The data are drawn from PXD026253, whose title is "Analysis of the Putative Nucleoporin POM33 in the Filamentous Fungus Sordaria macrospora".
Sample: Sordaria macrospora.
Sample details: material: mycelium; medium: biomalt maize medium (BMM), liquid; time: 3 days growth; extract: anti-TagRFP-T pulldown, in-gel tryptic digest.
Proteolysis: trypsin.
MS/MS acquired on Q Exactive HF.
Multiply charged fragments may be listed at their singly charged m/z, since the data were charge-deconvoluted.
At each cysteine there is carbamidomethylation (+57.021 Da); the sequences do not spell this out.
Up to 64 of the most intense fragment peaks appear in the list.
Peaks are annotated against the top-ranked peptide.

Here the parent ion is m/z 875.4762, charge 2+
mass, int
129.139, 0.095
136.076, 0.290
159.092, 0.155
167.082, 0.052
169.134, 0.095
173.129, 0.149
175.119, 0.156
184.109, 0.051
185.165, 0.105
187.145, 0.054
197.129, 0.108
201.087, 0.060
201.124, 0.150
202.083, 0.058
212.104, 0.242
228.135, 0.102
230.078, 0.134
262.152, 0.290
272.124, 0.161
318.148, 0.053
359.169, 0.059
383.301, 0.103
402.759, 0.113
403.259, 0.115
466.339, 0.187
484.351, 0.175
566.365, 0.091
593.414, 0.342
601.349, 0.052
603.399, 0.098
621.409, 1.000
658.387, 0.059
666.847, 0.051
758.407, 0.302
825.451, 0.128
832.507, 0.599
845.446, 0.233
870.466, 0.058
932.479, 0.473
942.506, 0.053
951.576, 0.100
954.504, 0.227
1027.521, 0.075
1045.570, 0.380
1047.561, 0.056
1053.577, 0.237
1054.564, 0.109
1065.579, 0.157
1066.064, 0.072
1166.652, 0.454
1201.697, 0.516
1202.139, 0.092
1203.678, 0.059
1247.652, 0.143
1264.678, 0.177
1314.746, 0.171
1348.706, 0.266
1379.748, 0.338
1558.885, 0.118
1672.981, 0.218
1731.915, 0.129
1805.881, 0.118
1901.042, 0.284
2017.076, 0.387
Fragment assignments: 175.119 y1, 825.451 y7, 954.504 y8, 1053.577 y9, 1166.652 y10, 1379.748 y12, 201.087 b2, 272.124 b3
Shortlist:
#1 EAAVNVLVEHVVSIDR | very high, 98%
Chemical formula: C76H128N22O25
Bond coverage: 8 of 15
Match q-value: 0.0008
Protein: Clathrin heavy chain (SMACR_05963, A0A8S8ZQY1)
Protein positions: 1087-1102
Species: Sordaria macrospora